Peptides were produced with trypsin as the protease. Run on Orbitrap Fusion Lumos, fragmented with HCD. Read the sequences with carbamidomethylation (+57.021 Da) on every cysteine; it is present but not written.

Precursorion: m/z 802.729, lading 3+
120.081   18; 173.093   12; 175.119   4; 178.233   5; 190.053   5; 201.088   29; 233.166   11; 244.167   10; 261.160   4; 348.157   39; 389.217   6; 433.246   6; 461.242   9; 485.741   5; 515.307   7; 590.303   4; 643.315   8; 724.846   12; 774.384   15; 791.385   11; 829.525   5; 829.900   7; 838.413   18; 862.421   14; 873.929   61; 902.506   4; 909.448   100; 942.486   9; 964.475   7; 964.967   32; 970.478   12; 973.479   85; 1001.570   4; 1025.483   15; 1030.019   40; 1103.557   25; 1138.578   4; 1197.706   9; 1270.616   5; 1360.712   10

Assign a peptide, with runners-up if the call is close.
1. AEFLQAAQVTVYDYYEPSRR (prob. 99%)

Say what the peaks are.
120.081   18 immonium F; 173.093   12 a2; 175.119   4 y1; 178.233   5 ?; 190.053   5 ?; 201.088   29 b2; 233.166   11 FL-28 internal; 244.167   10 ?; 261.160   4 FL internal; 348.157   39 b3; 389.217   6 FLQ internal; 433.246   6 a4; 461.242   9 b4; 485.741   5 y7^2+; 515.307   7 y4; 590.303   4 ?; 643.315   8 b6-17; 724.846   12 y11^2+; 774.384   15 y12^2+; 791.385   11 ?; 829.525   5 ?; 829.900   7 y13-17^2+; 838.413   18 y13^2+; 862.421   14 ?; 873.929   61 y14^2+; 902.506   4 ?; 909.448   100 y15^2+; 942.486   9 ?; 964.475   7 y16-18^2+; 964.967   32 y16-17^2+; 970.478   12 y7; 973.479   85 y16^2+; 1001.570   4 ?; 1025.483   15 ?; 1030.019   40 y17^2+; 1103.557   25 y18^2+; 1138.578   4 ?; 1197.706   9 ?; 1270.616   5 ?; 1360.712   10 ?

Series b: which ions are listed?
b2, b3 and b4.

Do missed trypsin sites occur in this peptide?
1, after R19.